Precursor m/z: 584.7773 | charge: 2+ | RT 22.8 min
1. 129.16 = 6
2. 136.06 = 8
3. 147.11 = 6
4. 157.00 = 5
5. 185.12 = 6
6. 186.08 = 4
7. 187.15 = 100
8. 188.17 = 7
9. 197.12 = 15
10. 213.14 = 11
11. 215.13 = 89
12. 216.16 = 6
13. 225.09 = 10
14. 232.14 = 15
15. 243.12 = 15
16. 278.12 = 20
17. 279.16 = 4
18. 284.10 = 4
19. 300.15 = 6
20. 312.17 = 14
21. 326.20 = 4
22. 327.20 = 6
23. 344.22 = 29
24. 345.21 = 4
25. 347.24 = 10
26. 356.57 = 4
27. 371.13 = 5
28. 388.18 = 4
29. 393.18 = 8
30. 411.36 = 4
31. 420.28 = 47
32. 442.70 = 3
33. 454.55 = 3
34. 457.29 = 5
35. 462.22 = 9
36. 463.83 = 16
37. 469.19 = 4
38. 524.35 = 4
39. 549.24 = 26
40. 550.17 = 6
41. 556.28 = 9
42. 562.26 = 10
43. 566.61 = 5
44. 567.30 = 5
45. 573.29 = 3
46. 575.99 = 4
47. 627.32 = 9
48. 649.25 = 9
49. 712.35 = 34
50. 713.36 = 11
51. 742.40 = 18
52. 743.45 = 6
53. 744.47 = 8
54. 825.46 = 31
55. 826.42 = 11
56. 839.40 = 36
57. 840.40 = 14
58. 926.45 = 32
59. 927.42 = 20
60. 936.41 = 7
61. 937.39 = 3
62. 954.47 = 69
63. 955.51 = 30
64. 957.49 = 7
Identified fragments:
232.14 y2 +GR
347.24 y3 +D
462.22 y4 +D
549.24 y5 +S
712.35 y6 +Y
825.46 y7 +L
954.47 y8 +E
215.13 b2 +TI
344.22 b3 +E
457.29 b4 +L
936.41 y8-H2O
197.12 b2-H2O
326.20 b3-H2O
327.20 b3-NH3
187.15 a2
575.99 prec-H2O(2+)
136.06 immonium Y
550.17 y5+i
713.36 y6+i
826.42 y7+i
955.51 y8+i
Top candidate: TIELYSDDGR
Confidence: 0.99
Next best: nothing close
PTMs: none
Calculated mass: 1167.5408 Da
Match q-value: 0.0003
Observed mass: 1167.540 Da
Residues whose order the peaks leave open: T1-I2, G9-R10

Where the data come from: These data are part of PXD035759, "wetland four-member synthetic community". Proteins were cut into peptides with trypsin. Instrument: LTQ Orbitrap Elite, HCD. Fragments were measured at unit resolution, so match them within 0.5 m/z.